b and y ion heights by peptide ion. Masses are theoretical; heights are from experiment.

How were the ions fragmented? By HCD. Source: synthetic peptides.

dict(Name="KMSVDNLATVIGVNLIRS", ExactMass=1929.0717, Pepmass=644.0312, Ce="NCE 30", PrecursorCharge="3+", mzs=np.array([106.0499, 262.1510, 375.2350, 394.7022, 430.2207, 436.2716, 446.2432, 480.7446, 488.3191, 530.2788, 602.3621, 664.8658, 675.3130, 701.4304, 758.4519, 778.4293, 788.3971, 859.4342, 871.5359, 960.4819, 970.6044, 1059.5503, 1071.6521, 1172.6344, 1229.6559]), intensities=np.array([8.0, 10.0, 14.0, 4.0, 6.0, 11.0, 1.0, 12.0, 8.0, 5.0, 29.0, 2.0, 9.0, 18.0, 100.0, 4.0, 12.0, 13.0, 44.0, 18.0, 5.0, 22.0, 8.0, 2.0, 3.0]), ion=["y1", "y2", "y3", "b7²⁺", "b8²⁺", "y8²⁺", "b4", "b9²⁺", "y4", "b10²⁺", "y5", "b13²⁺", "b6", "y6", "y7", "b15²⁺", "b7", "b8", "y8", "b9", "y9", "b10", "y10", "b11", "b12"])

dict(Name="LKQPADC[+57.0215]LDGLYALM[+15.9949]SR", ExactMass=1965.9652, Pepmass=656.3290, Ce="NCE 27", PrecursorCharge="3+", mzs=np.array([175.1190, 242.1863, 261.6389, 262.1510, 297.1574, 370.2449, 378.6891, 407.1998, 409.1864, 435.2311, 463.7419, 521.2553, 522.2704, 538.3348, 549.7661, 593.3076, 606.3081, 653.3617, 687.8397, 723.3583, 756.3709, 799.3711, 813.3923, 869.4550, 926.4764, 1041.5034, 1098.5248, 1154.5874, 1211.6089]), intensities=np.array([3.0, 14.0, 4.0, 10.0, 6.0, 16.0, 28.0, 2.0, 23.0, 2.0, 3.0, 5.0, 53.0, 3.0, 10.0, 99.0, 11.0, 6.0, 4.0, 4.0, 100.0, 9.0, 7.0, 6.0, 19.0, 19.0, 17.0, 2.0, 15.0]), ion=["y1", "b2", "y4²⁺", "y2", "y5²⁺", "b3", "y6²⁺", "b7²⁺", "y3", "y7²⁺", "y8²⁺", "y9²⁺", "y4", "b5", "b10²⁺", "y5", "b11²⁺", "b6", "b12²⁺", "b13²⁺", "y6", "y14²⁺", "b7", "y7", "y8", "y9", "b10", "y10", "b11"])

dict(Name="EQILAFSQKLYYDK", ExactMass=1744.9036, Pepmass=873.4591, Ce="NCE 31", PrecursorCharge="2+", mzs=np.array([147.1128, 258.1085, 262.1397, 371.1925, 425.2031, 484.2766, 555.3137, 588.2664, 596.3058, 631.8244, 688.3665, 701.3505, 702.3821, 744.9085, 808.9377, 829.4454, 917.4727, 957.5040, 1044.5360, 1158.6517, 1191.6045, 1262.6416, 1321.7151, 1375.7256, 1488.8097, 1599.8053]), intensities=np.array([14.0, 100.0, 25.0, 51.0, 24.0, 11.0, 10.0, 25.0, 5.0, 10.0, 19.0, 17.0, 7.0, 18.0, 3.0, 13.0, 2.0, 9.0, 40.0, 8.0, 52.0, 62.0, 5.0, 39.0, 15.0, 2.0]), ion=["y1", "b2", "y2", "b3", "y3", "b4", "b5", "y4", "y9²⁺", "y10²⁺", "y11²⁺", "y5", "b6", "y12²⁺", "y13²⁺", "y6", "b8", "y7", "y8", "b10", "y9", "y10", "b11", "y11", "y12", "b13"])

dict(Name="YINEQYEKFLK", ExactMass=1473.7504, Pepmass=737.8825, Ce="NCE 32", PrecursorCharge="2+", mzs=np.array([147.1128, 260.1969, 277.1547, 391.1976, 407.2653, 478.2660, 520.2402, 535.3602, 542.7873, 599.8088, 648.2988, 656.3508, 664.4028, 811.3621, 827.4662, 940.4047, 955.5247, 1068.4996, 1084.5674, 1198.6102, 1215.5681, 1311.6943, 1328.6521]), intensities=np.array([41.0, 23.0, 50.0, 28.0, 26.0, 3.0, 11.0, 25.0, 5.0, 59.0, 6.0, 25.0, 18.0, 4.0, 38.0, 9.0, 30.0, 4.0, 27.0, 100.0, 14.0, 6.0, 7.0]), ion=["y1", "y2", "b2", "b3", "y3", "y7²⁺", "b4", "y4", "y8²⁺", "y9²⁺", "b5", "y10²⁺", "y5", "b6", "y6", "b7", "y7", "b8", "y8", "y9", "b9", "y10", "b10"])

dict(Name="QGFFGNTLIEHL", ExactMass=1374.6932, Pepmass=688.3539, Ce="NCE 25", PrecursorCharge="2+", mzs=np.array([186.0873, 269.1608, 333.1557, 398.2034, 480.2242, 511.2875, 522.2797, 595.8138, 622.8066, 624.3715, 725.4192, 839.4622, 896.4836, 1043.5520, 1190.6205]), intensities=np.array([23.0, 34.0, 56.0, 39.0, 10.0, 51.0, 22.0, 10.0, 21.0, 30.0, 24.0, 30.0, 100.0, 73.0, 16.0]), ion=["b2", "y2", "b3", "y3", "b4", "y4", "y9²⁺", "y10²⁺", "b11²⁺", "y5", "y6", "y7", "y8", "y9", "y10"])

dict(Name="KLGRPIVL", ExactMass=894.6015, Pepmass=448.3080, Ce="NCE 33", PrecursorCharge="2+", mzs=np.array([132.1019, 231.1703, 242.1863, 333.2265, 382.7607, 441.3072, 455.3089, 597.4083, 654.4297, 665.4457, 764.5141, 767.5138]), intensities=np.array([10.0, 5.0, 2.0, 8.0, 12.0, 3.0, 4.0, 3.0, 85.0, 11.0, 7.0, 100.0]), ion=["y1", "y2", "b2", "b6²⁺", "b7²⁺", "y4", "b4", "y5", "y6", "b6", "b7", "y7"])

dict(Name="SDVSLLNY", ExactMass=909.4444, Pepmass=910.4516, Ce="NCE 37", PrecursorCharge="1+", mzs=np.array([182.0812, 203.0663, 296.1241, 302.1347, 389.1667, 409.2082, 502.2508]), intensities=np.array([10.9, 100.0, 23.9, 93.5, 73.9, 2.2, 19.6]), ion=["y1", "b2", "y2", "b3", "b4", "y3", "b5"])

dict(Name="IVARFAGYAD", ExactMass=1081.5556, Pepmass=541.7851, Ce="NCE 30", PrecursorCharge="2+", mzs=np.array([134.0448, 205.0819, 213.1598, 358.2161, 368.1452, 425.1667, 439.7478, 440.2980, 475.2664, 587.3664, 658.4035, 715.4250, 799.3734, 870.4105, 878.4883, 949.5254, 969.4789]), intensities=np.array([34.0, 55.0, 17.0, 3.0, 3.0, 2.0, 4.0, 4.0, 1.0, 2.0, 13.0, 49.0, 5.0, 64.0, 100.0, 20.0, 15.0]), ion=["y1", "y2", "b2", "b7²⁺", "y3", "y4", "b8²⁺", "b4", "b9²⁺", "b5", "b6", "b7", "y7", "y8", "b8", "b9", "y9"])

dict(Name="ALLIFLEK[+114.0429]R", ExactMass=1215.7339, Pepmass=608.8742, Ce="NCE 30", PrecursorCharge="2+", mzs=np.array([175.1190, 185.1284, 298.2125, 403.7296, 411.2966, 417.2568, 460.2716, 516.8137, 546.2994, 558.3650, 659.3835, 806.4519, 919.5359, 1032.6200]), intensities=np.array([4.0, 34.0, 49.0, 5.0, 7.0, 9.0, 5.0, 3.0, 18.0, 4.0, 32.0, 100.0, 45.0, 17.0]), ion=["y1", "b2", "b3", "y5²⁺", "b4", "y2", "y6²⁺", "y7²⁺", "y3", "b5", "y4", "y5", "y6", "y7"])

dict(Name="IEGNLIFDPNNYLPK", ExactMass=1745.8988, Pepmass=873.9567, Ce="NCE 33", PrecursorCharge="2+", mzs=np.array([147.1128, 243.1339, 244.1656, 300.1554, 357.2496, 414.1983, 423.2294, 520.3130, 527.2824, 634.3559, 640.3665, 748.3988, 845.4516, 902.4618, 960.4785, 1107.5470, 1220.6310, 1333.7151, 1447.7579, 1504.7794]), intensities=np.array([9.0, 56.0, 79.0, 16.0, 19.0, 84.0, 2.0, 9.0, 45.0, 5.0, 7.0, 2.0, 100.0, 3.0, 26.0, 60.0, 30.0, 6.0, 1.0, 5.0]), ion=["y1", "b2", "y2", "b3", "y3", "b4", "y7²⁺", "y4", "b5", "y5", "b6", "y6", "y7", "b8", "y8", "y9", "y10", "y11", "y12", "y13"])

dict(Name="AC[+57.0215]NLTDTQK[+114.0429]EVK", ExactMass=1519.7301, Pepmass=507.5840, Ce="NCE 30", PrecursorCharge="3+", mzs=np.array([147.1128, 232.0750, 246.1812, 346.1180, 375.2238, 423.7376, 459.2020, 481.2511, 531.7749, 588.3170, 617.3617, 675.2767, 745.4203, 846.4680, 961.4949]), intensities=np.array([100.0, 61.0, 30.0, 29.0, 11.0, 11.0, 11.0, 4.0, 11.0, 5.0, 55.0, 8.0, 19.0, 20.0, 30.0]), ion=["y1", "b2", "y2", "b3", "y3", "y6²⁺", "b4", "y7²⁺", "y8²⁺", "y9²⁺", "y4", "b6", "y5", "y6", "y7"])

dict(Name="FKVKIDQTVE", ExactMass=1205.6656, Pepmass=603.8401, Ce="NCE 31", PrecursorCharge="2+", mzs=np.array([148.0604, 247.1288, 276.1707, 348.1765, 366.2262, 375.2391, 430.2554, 476.2351, 480.7793, 503.3340, 530.3135, 591.2620, 616.4181, 704.3461, 731.4450, 832.4411, 859.5036, 931.5095, 960.5513, 1059.6045]), intensities=np.array([82.6, 89.6, 83.7, 10.5, 4.7, 37.2, 9.3, 5.8, 100.0, 16.3, 72.1, 2.3, 22.1, 2.3, 18.6, 22.1, 30.2, 61.6, 96.5, 30.2]), ion=["y1", "y2", "b2", "y3", "b6²⁺", "b3", "b7²⁺", "y4", "b8²⁺", "b4", "b9²⁺", "y5", "b5", "y6", "b6", "y7", "b7", "y8", "b8", "y9"])

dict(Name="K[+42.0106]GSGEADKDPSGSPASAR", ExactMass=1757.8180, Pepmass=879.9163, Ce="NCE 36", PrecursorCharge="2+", mzs=np.array([175.1190, 228.1343, 315.1663, 333.1881, 501.2780, 572.2675, 588.3100, 645.3315, 687.2944, 732.3635, 766.3528, 794.8635, 815.3893, 829.4163, 930.4163, 944.4432, 1072.5382, 1187.5651, 1258.6022, 1387.6448, 1444.6663]), intensities=np.array([5.0, 7.0, 7.0, 2.0, 10.0, 2.0, 3.0, 4.0, 4.0, 3.0, 3.0, 2.0, 2.0, 100.0, 10.0, 14.0, 8.0, 6.0, 8.0, 2.0, 2.0]), ion=["y1", "b2", "b3", "y3", "y5", "b6", "y6", "y7", "b7", "y8", "y16²⁺", "y17²⁺", "b8", "y9", "b9", "y10", "y11", "y12", "y13", "y14", "y15"])